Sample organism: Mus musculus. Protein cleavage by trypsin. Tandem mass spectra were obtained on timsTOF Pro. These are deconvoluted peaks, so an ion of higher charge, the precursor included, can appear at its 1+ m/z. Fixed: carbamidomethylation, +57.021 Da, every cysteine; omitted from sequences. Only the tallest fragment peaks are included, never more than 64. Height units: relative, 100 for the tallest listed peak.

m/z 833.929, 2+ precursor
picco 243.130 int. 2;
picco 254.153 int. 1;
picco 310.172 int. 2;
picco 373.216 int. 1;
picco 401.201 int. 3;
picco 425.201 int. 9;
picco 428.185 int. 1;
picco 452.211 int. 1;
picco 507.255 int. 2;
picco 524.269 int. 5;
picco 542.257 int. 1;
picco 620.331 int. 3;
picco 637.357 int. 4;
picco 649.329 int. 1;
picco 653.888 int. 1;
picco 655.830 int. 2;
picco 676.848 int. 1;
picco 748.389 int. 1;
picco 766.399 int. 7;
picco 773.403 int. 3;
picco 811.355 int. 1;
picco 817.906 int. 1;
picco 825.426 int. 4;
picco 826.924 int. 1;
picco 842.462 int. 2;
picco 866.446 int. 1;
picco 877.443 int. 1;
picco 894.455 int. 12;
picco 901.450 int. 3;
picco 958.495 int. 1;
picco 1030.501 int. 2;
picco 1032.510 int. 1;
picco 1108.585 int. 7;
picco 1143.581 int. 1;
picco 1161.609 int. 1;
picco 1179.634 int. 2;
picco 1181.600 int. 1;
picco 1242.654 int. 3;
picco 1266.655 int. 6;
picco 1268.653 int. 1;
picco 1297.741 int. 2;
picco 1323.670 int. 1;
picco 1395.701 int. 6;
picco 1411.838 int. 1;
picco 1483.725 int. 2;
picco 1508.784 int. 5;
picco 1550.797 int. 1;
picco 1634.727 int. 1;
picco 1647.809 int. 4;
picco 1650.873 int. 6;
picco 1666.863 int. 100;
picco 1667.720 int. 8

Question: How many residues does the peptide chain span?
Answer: 14 amino acid residues.

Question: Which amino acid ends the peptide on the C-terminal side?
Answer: Lysine [K].

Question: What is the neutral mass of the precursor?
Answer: The expression (m/z − 1.00728) × 2 evaluates to 1665.843 Da.

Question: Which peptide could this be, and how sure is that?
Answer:
1) ASLESAK[hydroxyisobutyryl]QELVDYK (prob. 0.90)

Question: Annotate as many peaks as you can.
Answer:
- b3-H2O, 254.15
- y2, 310.17
- b4, 401.20
- y3, 425.20
- y4, 524.27
- y5-NH3, 620.33
- y5, 637.36
- y6-H2O, 748.39
- y6, 766.40
- b7, 773.40
- y7, 894.46
- b8, 901.45
- b9, 1030.50
- y8, 1108.59
- b10, 1143.58
- y9-H2O, 1161.61
- y9, 1179.63
- b11, 1242.65
- y10, 1266.66
- y11, 1395.70
- y12, 1508.78

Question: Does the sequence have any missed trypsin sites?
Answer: It has none.

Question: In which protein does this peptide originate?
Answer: Golgin subfamily A member 5 (Golga5, Q9QYE6), residues 417 to 430.

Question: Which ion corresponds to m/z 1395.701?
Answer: The ion y11 gives the peak at m/z 1395.701; it corresponds to the last 11 residues (ESAKQELVDYK), charge 1+.

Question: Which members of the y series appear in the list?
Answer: y2, y3, y4, y5, y6, y7, y8, y9, y10, y11 and y12.